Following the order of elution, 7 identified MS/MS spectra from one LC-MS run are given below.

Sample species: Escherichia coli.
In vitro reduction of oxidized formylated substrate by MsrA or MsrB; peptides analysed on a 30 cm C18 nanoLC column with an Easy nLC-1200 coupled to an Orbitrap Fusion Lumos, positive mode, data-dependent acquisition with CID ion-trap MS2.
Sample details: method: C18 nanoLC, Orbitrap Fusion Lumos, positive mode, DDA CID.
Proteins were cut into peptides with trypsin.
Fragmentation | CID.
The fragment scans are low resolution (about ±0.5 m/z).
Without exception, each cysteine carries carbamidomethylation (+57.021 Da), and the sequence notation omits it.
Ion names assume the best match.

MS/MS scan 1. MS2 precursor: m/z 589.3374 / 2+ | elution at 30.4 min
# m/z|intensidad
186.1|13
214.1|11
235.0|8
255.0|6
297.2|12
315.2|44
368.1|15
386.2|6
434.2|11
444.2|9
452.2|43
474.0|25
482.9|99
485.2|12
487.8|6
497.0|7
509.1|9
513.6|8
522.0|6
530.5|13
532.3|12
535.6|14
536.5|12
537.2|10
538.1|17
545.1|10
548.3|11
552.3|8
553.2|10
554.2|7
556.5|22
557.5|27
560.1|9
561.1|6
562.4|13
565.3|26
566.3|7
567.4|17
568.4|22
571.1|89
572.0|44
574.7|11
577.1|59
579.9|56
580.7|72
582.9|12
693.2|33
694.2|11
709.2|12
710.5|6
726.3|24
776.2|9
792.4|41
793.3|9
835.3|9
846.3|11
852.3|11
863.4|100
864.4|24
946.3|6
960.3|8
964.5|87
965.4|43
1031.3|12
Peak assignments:
* 452.2 = y4
* 565.3 = y5
* 693.2 = y6
* 792.4 = y7
* 863.4 = y8
* 964.5 = y9
* 482.9 = y9^2
* 532.3 = y10^2
* 214.1 = b2
* 386.2 = b4
* 485.2 = b5
* 726.3 = b7
* 960.3 = b9
* 434.2 = y4-H2O
* 368.1 = b4-H2O
* 709.2 = b7-NH3
* 846.3 = b8-NH3
* 186.1 = a2
* 297.2 = y3-H2O or b3-H2O
* 315.2 = y3 or b3
* 579.9 = precursor-H2O^2
* 566.3 = y5+i
* 694.2 = y6+i
* 793.3 = y7+i
* 864.4 = y8+i
* 965.4 = y9+i
Putative peptide: NVTAVQLHPAK - 99%
PTMs: none
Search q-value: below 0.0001
Order not shown by the fragments: H8-P9, A10-K11

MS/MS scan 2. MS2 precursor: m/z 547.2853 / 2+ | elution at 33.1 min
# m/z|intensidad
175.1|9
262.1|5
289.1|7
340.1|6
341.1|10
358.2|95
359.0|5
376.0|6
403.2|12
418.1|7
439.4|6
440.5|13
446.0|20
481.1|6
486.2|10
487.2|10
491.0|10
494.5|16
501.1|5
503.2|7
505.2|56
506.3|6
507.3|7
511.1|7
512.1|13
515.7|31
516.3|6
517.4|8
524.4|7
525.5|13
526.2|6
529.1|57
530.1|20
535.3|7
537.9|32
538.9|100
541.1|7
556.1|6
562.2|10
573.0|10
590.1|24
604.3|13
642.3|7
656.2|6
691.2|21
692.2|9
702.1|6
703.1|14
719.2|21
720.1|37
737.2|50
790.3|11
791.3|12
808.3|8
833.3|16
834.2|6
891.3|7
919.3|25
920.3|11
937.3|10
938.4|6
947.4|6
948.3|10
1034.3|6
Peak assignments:
* 175.1 = y1
* 403.2 = y3
* 808.3 = y6
* 937.3 = y7
* 562.2 = b4
* 691.2 = b5
* 790.3 = b6
* 919.3 = b7
* 791.3 = y6-NH3
* 891.3 = a7
* 537.9 = precursor-H2O^2
* 692.2 = b5+i
* 920.3 = b7+i
* 938.4 = y7+i
Putative peptide: RELYEVER - 98%
PTMs: none
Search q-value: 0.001
Order not shown by the fragments: L3-Y4

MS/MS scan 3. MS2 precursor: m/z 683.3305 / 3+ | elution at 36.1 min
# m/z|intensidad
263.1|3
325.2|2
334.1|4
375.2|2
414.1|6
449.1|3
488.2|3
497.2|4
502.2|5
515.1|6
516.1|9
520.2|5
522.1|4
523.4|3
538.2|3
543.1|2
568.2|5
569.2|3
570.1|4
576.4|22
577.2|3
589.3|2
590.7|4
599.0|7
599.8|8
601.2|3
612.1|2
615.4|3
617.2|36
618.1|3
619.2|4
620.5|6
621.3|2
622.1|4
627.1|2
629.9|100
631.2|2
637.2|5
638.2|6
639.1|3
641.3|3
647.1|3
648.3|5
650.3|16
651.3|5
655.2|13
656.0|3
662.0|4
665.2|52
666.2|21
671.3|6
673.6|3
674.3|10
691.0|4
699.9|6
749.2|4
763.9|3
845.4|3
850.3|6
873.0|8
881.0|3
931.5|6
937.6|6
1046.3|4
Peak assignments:
* 650.3 = y5
* 749.2 = y6
* 850.3 = y7
* 881.0 = y15^2
* 931.5 = y16^2
* 651.3 = y5+i
Putative peptide: GETATRPQDEITVQM[Oxidation]AER - 99%
PTMs: oxidation on M15
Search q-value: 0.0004
Order not shown by the fragments: G1-E2, A4-I11, Q14-R18

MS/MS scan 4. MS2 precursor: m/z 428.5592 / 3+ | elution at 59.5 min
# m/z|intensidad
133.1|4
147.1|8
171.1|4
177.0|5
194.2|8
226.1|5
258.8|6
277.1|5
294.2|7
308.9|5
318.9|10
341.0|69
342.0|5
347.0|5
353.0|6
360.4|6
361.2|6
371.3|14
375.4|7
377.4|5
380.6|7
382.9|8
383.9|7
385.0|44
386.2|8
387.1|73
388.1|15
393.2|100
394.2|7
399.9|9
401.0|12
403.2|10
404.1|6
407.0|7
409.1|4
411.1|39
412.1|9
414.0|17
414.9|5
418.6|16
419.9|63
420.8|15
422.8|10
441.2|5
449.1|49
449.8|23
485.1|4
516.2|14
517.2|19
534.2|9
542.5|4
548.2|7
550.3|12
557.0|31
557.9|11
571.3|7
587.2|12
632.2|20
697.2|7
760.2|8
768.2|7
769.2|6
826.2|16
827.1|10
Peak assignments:
* 147.1 = y1
* 403.2 = y3
* 516.2 = y4
* 587.2 = y5
* 294.2 = y5^2
* 550.3 = y9^2
* 371.3 = b4
* 534.2 = b5
* 697.2 = b6
* 768.2 = b7
* 385.0 = b7^2
* 441.2 = b8^2
* 422.8 = precursor-H2O^3
Putative peptide: ALDAYYALQQK - 90%
PTMs: none
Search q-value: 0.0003
Order not shown by the fragments: A1-L2, D3-A4

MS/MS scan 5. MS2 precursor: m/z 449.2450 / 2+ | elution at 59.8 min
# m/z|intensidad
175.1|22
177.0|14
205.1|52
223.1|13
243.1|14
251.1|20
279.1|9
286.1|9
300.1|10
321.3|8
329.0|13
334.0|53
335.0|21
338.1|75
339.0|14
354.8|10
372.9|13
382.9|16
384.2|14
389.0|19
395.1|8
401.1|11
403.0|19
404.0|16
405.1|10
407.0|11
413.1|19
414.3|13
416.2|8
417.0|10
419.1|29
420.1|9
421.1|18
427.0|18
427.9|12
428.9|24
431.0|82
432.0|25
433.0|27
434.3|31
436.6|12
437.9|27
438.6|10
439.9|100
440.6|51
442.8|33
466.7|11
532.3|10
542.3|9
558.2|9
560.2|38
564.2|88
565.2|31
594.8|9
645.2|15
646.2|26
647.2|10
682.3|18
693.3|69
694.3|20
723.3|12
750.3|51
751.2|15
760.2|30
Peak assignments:
* 175.1 = y1
* 338.1 = y2
* 564.2 = y4
* 693.3 = y5
* 750.3 = y6
* 205.1 = b2
* 334.0 = b3
* 560.2 = b5
* 723.3 = b6
* 542.3 = b5-H2O
* 177.0 = a2
* 439.9 = precursor-H2O^2
* 565.2 = y4+i
* 694.3 = y5+i
* 751.2 = y6+i
Putative peptide: FGELIYR - 95%
PTMs: none
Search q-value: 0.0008
Order not shown by the fragments: none

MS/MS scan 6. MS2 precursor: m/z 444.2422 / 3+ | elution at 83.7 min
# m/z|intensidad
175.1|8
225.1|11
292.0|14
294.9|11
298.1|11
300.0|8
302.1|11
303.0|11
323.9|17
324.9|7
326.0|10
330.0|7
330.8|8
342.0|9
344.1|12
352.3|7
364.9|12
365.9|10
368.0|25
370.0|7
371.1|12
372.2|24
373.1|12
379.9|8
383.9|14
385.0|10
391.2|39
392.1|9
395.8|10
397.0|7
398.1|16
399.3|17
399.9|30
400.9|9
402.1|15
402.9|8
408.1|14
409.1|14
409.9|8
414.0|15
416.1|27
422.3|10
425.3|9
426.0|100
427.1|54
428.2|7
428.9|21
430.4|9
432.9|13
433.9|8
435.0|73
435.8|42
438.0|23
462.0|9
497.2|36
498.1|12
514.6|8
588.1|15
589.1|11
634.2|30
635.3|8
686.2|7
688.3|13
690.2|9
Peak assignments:
* 175.1 = y1
* 402.1 = y3
* 422.3 = y7^2
* 372.2 = b8^2
Putative peptide: VSVDSALAWVQR - 90%
PTMs: none
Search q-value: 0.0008
Order not shown by the fragments: V1-S5, A6-A8, V10-Q11

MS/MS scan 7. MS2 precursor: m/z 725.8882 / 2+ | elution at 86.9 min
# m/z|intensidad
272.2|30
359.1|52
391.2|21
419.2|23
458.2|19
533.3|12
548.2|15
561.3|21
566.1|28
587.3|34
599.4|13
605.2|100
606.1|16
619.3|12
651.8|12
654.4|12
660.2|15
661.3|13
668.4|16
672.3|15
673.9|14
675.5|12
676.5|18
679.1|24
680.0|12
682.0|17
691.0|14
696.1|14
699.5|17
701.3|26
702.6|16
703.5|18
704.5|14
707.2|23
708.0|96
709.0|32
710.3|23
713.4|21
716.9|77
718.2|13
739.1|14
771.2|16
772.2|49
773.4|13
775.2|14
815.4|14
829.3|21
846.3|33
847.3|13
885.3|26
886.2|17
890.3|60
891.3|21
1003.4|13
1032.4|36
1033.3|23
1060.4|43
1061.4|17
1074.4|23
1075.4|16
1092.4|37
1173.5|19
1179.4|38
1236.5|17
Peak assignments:
* 359.1 = y3
* 458.2 = y4
* 587.3 = y5
* 701.3 = y6
* 772.2 = y7
* 885.3 = y8
* 1032.4 = y9
* 1179.4 = y10
* 1236.5 = y11
* 675.5 = y12^2
* 419.2 = b4
* 566.1 = b5
* 679.1 = b6
* 1092.4 = b10
* 548.2 = b5-H2O
* 846.3 = b8-H2O
* 1074.4 = b10-H2O
* 391.2 = a4
* 272.2 = y2 or b3
* 716.9 = precursor-H2O^2
* 680.0 = b6+i
* 886.2 = y8+i
* 1033.3 = y9+i
Putative peptide: TIGFFIANEVSPR - 99%
PTMs: none
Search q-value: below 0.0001
Order not shown by the fragments: S11-R13